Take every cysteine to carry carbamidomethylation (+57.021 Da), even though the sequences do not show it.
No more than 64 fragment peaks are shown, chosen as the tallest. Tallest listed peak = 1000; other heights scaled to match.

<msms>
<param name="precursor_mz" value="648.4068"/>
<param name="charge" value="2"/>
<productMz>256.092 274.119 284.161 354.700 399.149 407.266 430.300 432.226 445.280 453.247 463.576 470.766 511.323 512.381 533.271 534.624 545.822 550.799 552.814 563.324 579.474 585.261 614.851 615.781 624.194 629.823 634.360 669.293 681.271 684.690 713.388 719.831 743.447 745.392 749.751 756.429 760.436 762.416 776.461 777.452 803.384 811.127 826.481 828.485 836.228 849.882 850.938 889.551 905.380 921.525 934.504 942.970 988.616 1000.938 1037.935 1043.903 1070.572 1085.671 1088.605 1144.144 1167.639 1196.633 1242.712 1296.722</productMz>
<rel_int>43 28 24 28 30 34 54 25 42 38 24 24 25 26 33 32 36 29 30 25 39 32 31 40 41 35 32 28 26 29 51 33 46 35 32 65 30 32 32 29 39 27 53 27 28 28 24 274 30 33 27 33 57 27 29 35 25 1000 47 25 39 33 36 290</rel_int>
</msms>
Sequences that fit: {"PIPVIQAFGILK": "tentative, 55%"}
Marked peaks: 407.266 (b4), 430.300 (y4), 445.280 (y8^2), 776.461 (y7), 889.551 (y8), 988.616 (y9), 1085.671 (y10)

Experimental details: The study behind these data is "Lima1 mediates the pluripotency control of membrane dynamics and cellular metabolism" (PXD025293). Sample organism: Mus musculus. Proteolysis: trypsin. Source instrument: timsTOF Pro. These are deconvoluted peaks, so an ion of higher charge, the precursor included, can appear at its 1+ m/z.